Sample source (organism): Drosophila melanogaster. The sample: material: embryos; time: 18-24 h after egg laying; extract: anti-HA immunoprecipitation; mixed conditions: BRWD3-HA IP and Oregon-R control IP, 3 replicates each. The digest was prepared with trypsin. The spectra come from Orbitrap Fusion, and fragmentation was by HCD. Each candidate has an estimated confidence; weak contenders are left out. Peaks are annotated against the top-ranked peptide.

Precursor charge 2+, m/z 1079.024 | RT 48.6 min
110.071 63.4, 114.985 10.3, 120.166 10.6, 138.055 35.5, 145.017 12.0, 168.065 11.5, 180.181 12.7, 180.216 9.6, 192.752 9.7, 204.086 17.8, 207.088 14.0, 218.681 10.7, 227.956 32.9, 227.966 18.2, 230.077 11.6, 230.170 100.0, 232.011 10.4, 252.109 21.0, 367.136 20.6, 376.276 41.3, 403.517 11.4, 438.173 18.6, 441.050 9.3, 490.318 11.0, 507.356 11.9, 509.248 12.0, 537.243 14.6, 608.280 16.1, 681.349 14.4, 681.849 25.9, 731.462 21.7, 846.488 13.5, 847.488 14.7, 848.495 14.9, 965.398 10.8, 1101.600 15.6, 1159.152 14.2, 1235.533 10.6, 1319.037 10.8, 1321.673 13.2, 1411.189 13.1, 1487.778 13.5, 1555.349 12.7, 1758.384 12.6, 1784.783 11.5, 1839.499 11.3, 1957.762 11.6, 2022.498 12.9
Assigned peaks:
| m/z | ion |
|---|---|
| 110.071 | imm(H) |
| 230.170 | whole tag |
| 252.109 | b(2) |
| 367.136 | b(3) |
| 376.276 | y(1) |
| 438.173 | b(4) |
| 490.318 | y(2) |
| 509.248 | a(5) |
| 537.243 | b(5) |
| 608.280 | b(6) |
| 731.462 | y(4) |
| 846.488 | y(5) |
| 847.488 | y(5) 13C |
| 848.495 | y(5) 13C2 |
Ranking:
- HNDAVAEM(ox)AEQVDQLNK(tmt) (confidence 0.99)
Modifications: oxidation on M8 and a TMT 6/10/11-plex tag on K17
Molecular formula: C86[13C]4H146N25[15N]O33S
Share of listed intensity explained: 45%
Backbone bonds with an ion: 9 of 16
Observed mass: 2156.033 Da
Order not fixed by the main ion series: H1-N2, E7-V12, Q14-L15